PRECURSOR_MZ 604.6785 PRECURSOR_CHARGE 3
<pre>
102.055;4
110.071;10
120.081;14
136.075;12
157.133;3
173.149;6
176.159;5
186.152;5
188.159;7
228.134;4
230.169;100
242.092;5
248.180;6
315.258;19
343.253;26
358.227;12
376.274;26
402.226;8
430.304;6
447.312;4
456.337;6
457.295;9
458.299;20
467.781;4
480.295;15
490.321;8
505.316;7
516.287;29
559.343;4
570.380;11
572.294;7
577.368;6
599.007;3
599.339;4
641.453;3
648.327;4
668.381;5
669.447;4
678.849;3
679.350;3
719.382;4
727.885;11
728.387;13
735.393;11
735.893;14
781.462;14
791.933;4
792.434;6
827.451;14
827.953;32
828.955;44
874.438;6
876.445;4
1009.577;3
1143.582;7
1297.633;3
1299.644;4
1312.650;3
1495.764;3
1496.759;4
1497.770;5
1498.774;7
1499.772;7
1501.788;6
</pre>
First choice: [TMT6plex]-ILNVPQDLYEK[TMT6plex] plus a sodium ion in place of a proton (+21.982 Da), site not determined
ID confidence: strong
Source protein: Acetyl-CoA carboxylase 1 (Acaca, Q5SWU9); Taxon: Mus musculus; Neutral mass: 1811.014 Da
Ion assignments: 102.06 imm(E); 136.08 imm(Y); 230.17 cleaved tag; 315.26 a1; 343.25 b1; 376.27 y1; 456.34 b2; 505.32 y2; 570.38 b3; 572.29 y7²⁺; 599.01 p-NH3³⁺; 599.34 p-NH3³⁺ iso1; 641.45 a4; 668.38 y3; 669.45 b4; 678.85 y9²⁺; 679.35 y9²⁺ iso1; 735.39 y10²⁺; 735.89 y10²⁺ iso1; 781.46 y4; 1143.58 y7

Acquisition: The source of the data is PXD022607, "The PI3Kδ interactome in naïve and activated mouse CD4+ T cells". Biological source: Mus musculus. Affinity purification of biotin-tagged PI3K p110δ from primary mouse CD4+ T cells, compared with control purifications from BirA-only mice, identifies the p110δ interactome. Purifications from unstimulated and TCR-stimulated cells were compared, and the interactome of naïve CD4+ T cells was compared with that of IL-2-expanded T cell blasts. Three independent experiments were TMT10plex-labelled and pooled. Experimental condition: material: CD4+ T cell blasts; extract: streptavidin affinity purification; mixed: p110δ-AviTag vs control pull-down, unstimulated vs TCR-stimulated. Peptides were generated by digestion with trypsin. The measurements used Q Exactive Plus as the mass spectrometer and HCD for fragmentation.